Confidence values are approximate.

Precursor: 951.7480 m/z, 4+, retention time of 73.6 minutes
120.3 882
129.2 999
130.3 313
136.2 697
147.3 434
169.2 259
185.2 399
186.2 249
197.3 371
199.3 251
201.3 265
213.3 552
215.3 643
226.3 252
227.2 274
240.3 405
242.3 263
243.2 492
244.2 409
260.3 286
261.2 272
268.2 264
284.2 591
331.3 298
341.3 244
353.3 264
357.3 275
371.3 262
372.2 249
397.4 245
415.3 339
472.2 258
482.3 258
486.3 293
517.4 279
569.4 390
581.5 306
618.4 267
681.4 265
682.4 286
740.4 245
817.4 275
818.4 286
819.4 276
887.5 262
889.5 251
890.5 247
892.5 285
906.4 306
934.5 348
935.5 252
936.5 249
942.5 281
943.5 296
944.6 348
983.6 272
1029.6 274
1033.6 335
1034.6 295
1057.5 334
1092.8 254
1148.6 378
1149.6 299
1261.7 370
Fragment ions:
  129.2 y1-H2O
  120.3 imm(F)
  215.3 a2
  243.2 b2
  147.3 y1
  1148.6 y10
  1261.7 y11
  1033.6 y9
  1057.5 b20 2+
  581.5 y5
  1149.6 y10 13C
  331.3 y3
  943.5 b8
  260.3 y2
  517.4 y9 2+
  983.6 y28 3+
  242.3 y2-H2O
  472.2 b8 2+ or a4
  482.3 b4-H2O
  1092.8 b21 2+
Putative peptide: ELEKLENSLGGIKDM(+15.99)GGLPDALFVIDADHEHIAIK (90%)
Molecular formula: C168H271N43O55S
Precursor mass error: +4.7 ppm
Explained intensity: 37%
From protein: Small ribosomal subunit protein uS2 (rpsB, P0A7V2)
Position in protein: 140-174
Protein's organism: Escherichia coli
Observed mass: 3802.963 Da
Residues whose order the peaks leave open: E1-L2, E3-N7, L9-D20, L22-V24, A27-E30, H31-I32

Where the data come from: Organism: Escherichia coli. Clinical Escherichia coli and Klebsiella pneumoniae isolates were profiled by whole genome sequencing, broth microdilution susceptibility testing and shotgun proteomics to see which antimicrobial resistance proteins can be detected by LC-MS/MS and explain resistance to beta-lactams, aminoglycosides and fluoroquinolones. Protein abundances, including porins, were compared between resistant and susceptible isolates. Conditions of this sample: material: cell pellet; medium: Mueller-Hinton II broth; time: overnight culture. Proteins were proteolysed with trypsin. For these measurements the instrument was Orbitrap Fusion Lumos and fragmentation was done by HCD. Fragments were measured at unit resolution, so match them within 0.5 m/z.